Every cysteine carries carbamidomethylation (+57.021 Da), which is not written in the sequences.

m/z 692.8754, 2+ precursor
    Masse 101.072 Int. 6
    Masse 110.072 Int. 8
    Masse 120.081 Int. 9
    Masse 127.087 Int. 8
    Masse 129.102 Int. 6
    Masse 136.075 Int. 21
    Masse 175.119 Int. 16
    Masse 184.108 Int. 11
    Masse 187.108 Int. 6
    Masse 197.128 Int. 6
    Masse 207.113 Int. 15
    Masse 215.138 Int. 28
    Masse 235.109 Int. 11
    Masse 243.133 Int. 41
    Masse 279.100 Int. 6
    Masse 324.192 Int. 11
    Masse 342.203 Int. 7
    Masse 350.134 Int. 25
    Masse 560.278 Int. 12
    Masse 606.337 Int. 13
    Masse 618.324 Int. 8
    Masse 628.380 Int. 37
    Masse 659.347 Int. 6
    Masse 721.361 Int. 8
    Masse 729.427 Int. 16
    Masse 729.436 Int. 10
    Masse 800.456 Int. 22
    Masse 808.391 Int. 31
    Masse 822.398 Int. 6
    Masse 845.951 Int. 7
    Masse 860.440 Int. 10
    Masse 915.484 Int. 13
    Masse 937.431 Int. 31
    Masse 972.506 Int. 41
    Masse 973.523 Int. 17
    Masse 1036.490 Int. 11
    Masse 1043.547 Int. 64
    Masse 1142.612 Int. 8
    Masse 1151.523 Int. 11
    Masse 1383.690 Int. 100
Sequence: ELVAGDATPSGVLR (0.99)
Formula: C59H101N17O21 | Calculated monoisotopic mass: 1383.7358 Da | Cleavages seen: 8 of 13 | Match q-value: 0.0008 | Observed mass: 1383.736 Da | Order not shown by the fragments: E1-L2, P9-L13
What each peak is:
- y1 +R, 175.12
- y6, 628.38
- y7 +T, 729.43
- y8 +A, 800.46
- y9 +D, 915.48
- y10 +G, 972.51
- y11 +A, 1043.55
- y12 +V, 1142.61
- b2 +EL, 243.13
- b3 +V, 342.20
- b3-H2O, 324.19
- a2, 215.14

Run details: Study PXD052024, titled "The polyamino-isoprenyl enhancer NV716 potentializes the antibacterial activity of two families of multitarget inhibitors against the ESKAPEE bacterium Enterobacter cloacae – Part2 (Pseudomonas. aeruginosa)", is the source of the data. The sample was prepared from Pseudomonas aeruginosa BWHPSA046. Experimental condition: strain: PAO1; material: total cell lysate; extract: streptavidin enrichment of desthiobiotin-clicked proteins. The sample was digested using trypsin. Instrument = Q Exactive Plus. Fragment m/z values are singly charged equivalents where a charge could be assigned, and as recorded otherwise.